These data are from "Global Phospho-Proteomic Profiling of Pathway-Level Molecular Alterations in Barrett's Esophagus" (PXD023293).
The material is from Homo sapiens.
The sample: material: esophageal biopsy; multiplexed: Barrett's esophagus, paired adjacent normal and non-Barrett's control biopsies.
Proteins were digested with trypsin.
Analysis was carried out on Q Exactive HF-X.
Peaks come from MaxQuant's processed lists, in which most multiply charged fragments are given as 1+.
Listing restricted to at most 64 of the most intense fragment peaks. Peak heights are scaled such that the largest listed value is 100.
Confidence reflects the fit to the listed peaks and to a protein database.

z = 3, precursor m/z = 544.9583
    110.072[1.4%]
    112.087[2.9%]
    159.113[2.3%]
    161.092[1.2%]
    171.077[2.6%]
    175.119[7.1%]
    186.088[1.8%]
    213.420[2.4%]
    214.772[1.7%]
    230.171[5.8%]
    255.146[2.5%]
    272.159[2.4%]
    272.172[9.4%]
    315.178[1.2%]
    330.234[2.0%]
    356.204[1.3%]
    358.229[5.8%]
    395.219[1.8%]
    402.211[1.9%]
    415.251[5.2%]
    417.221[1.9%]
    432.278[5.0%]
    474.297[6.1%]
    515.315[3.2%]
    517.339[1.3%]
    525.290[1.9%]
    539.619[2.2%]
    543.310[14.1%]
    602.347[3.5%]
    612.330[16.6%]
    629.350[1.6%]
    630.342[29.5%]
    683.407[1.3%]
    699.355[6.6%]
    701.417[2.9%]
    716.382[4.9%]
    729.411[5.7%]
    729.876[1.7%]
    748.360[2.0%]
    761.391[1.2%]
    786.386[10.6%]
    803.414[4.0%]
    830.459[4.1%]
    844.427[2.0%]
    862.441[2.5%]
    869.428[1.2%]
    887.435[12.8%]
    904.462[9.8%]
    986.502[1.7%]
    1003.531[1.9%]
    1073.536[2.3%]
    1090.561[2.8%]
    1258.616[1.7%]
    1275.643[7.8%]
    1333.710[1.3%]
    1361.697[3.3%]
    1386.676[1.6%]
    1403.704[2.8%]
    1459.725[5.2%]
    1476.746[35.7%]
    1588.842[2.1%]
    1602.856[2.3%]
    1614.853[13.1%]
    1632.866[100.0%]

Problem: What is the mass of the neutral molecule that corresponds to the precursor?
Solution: It is 1631.853 Da, since (m/z − 1.00728) × 3 gives that value.

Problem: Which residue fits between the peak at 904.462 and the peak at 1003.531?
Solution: For a gap of 99.069, the match is valine (V), with residue mass 99.068.

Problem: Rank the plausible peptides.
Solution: [+229.1629]-QGQSVTSSSNRPR
Confidence: 99%

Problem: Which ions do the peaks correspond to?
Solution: 112.09 [Imm-R-NH3], 175.12 [y_1], 186.09 [int GQ], 230.17 [intact tag], 255.15 [y_2-NH3], 272.17 [y_2], 315.18 [y_5 2+], 330.23 [a_1], 358.23 [b_1], 402.21 [y_7 2+], 415.25 [b_2], 515.32 [a_3], 543.31 [b_3], 602.35 [a_4], 612.33 [b_4-H2O], 629.35 [y_5], 630.34 [b_4], 699.36 [y_6-NH3], 701.42 [a_5], 716.38 [y_6], 729.41 [b_5], 729.88 [b_12 2+], 786.39 [y_7-NH3], 803.41 [y_7], 830.46 [b_6], 887.44 [y_8-NH3], 904.46 [y_8], 1003.53 [y_9], 1073.54 [b_9-H2O], 1090.56 [y_10], 1258.62 [y_12-NH3], 1275.64 [y_12], 1333.71 [a_11], 1361.70 [b_11], 1632.87 [precursor]

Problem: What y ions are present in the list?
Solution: y1, y2, y5, y6, y7, y8, y9, y10 and y12.

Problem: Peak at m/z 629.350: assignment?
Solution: m/z 629.350 is identified as y_5, representing the last 5 residues (SNRPR), charge 1+.

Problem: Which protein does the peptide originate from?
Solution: Retinoblastoma-like protein 2 (RBL2, Q08999), residues 819 to 831.

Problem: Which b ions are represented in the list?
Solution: b1, b2, b3, b4, b5, b6, b11 and b12.